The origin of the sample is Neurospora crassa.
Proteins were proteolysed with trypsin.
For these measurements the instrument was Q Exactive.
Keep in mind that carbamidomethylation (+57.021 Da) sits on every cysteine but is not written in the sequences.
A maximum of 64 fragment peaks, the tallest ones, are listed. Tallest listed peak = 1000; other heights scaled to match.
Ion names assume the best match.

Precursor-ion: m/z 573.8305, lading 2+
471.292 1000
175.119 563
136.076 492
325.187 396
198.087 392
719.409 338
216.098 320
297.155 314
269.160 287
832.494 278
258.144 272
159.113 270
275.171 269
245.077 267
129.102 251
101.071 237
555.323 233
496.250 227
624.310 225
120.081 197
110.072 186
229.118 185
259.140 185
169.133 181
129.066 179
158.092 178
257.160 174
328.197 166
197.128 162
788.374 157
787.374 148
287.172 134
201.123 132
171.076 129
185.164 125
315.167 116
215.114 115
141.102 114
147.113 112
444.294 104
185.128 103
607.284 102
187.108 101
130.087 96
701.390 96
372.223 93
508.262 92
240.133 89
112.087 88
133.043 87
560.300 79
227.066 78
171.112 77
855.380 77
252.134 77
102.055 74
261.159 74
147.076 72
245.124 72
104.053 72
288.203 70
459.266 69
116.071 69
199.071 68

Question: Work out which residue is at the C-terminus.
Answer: K, that is, lysine.

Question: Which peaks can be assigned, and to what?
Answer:
ion	m/z
y1 +K	147.113
y2 +Q	275.171
y4 +PV	471.292
y6 +FT	719.409
y7 +I	832.494
b2 +GA	129.066
b3 +S	216.098
b4 +V	315.167
y1-H2O	129.102
y1-NH3	130.087
y2-H2O	257.160
y2-NH3	258.144
b3-H2O	198.087
b4-H2O	297.155
a2	101.071
a4	287.172
int(PVQ)	325.187
immonium F	120.081

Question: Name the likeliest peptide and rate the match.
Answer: GASVIFTPVQK
Probability: 99%

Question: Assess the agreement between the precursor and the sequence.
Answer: The theoretical m/z is 573.8295, which gives an error of +1.7 ppm.

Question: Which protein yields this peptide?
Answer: ATP-dependent 6-phosphofructokinase (emp-3, Q7SI23), residues 777 to 787.